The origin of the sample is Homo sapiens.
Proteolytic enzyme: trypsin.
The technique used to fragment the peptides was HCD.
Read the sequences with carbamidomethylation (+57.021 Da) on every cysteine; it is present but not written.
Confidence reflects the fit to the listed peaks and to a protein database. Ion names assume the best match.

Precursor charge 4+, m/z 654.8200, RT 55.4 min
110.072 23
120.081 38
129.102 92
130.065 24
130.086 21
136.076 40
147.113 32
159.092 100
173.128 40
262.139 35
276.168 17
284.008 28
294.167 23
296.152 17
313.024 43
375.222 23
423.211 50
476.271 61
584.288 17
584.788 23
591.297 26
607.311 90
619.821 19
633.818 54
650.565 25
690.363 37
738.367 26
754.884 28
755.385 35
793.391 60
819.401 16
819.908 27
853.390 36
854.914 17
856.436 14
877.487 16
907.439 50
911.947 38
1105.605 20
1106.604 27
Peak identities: {"y(1)": 147.113, "y(2)": 262.139, "y(3)": 375.222, "y(4)": 476.271, "y(5)": 607.311, "y(6)": 793.391, "y(7)": 907.439, "b(2)": 294.167, "b(3)": 423.211, "b(5)": 591.297, "b(5) 2+": 296.152, "b(6)": 738.367, "b(7)": 853.390, "b(9) 2+": 584.288, "b(10) 2+": 633.818, "b(11) 2+": 690.363, "b(12) 2+": 754.884, "b(13) 2+": 819.401, "b(14) 2+": 854.914, "b(15) 2+": 911.947, "y(1)-H2O": 129.102, "y(1)-NH3": 130.086, "Imm-H": 110.072, "Imm-F": 120.081, "Imm-W": 159.092, "b(9) 2+ isotope": 584.788, "b(12) 2+ isotope": 755.385, "b(13) 2+ isotope": 819.908}
Plausible peptides:
- RHEPAFDKWVIEEANWMTLDK picked at isotope +1 (confidence 80%)
- RHEPAFDKWVIEEAN[Deamidated]WMTLDK (confidence 10%)
The extra dalton could be deamidation or an isotope peak.
From protein: Glycine N-methyltransferase (GNMT, Q14749)
Location: 103-123
Species: Homo sapiens
Measured neutral mass: 2615.251 Da (M+1 peak)